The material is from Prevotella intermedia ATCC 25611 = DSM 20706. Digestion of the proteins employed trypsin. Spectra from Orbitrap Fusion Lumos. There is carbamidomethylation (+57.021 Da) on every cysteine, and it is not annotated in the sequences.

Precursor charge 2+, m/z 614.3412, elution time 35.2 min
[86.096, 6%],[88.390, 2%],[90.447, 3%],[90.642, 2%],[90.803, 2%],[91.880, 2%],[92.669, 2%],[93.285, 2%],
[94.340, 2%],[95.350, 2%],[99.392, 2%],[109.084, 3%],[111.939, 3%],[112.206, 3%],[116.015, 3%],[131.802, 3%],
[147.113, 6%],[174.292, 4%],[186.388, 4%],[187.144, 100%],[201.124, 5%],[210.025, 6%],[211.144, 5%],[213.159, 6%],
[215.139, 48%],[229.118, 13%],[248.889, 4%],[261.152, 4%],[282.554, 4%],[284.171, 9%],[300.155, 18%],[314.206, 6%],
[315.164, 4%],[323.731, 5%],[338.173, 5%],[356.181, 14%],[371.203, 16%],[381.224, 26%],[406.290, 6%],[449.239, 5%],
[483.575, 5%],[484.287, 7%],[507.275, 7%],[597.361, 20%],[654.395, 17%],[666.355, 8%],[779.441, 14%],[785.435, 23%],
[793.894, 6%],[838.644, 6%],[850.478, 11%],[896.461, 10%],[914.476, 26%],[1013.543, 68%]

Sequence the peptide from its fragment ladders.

Taking the precursor at m/z 614.3412 with its charge of 2+, we get a neutral mass of 1226.668 Da.

From the C-terminus, the y series, with water plus one proton (19.018) as its origin:
y1 147.113: +128.095 = K
y2 284.171: +137.058 = H
y3 371.203: +87.032 = S
y4 484.287: +113.084 = L/I
y6 654.395: +170.108 = a mass that would fit A + V, or G + L/I
y7 785.435: +131.040 = M
y8 914.476: +129.041 = E
y9 1013.543: +99.067 = V
Difference between MH+ and the last y ion: 214.13 = a mass that would fit L/I + T

b-ion ladder, read starting at the N-terminus, from a single proton (1.007):
b2 215.139: +214.132 = a mass that would fit L/I + T
b3 314.206: +99.067 = V

From these steps alone: <214.132>VEM<170.108>LSHK. Read L as L or I.

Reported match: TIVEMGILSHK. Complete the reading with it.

The gap of 214.132 is TI, calculated 214.132.
The gap of 170.108 is GI, calculated 170.106.
Its calculated mass is 1226.669 Da, and the precursor gives 1226.668.

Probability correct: 99%
What each peak is: 147.113 (y1), 284.171 (y2), 371.203 (y3), 484.287 (y4), 654.395 (y6), 785.435 (y7), 914.476 (y8), 1013.543 (y9), 507.275 (y9^2+), 215.139 (b2), 314.206 (b3), 896.461 (y8-H2O), 187.144 (a2), 201.124 (internal-LS), 213.159 (internal-IV), 229.118 (internal-VE), 86.096 (immonium L/I)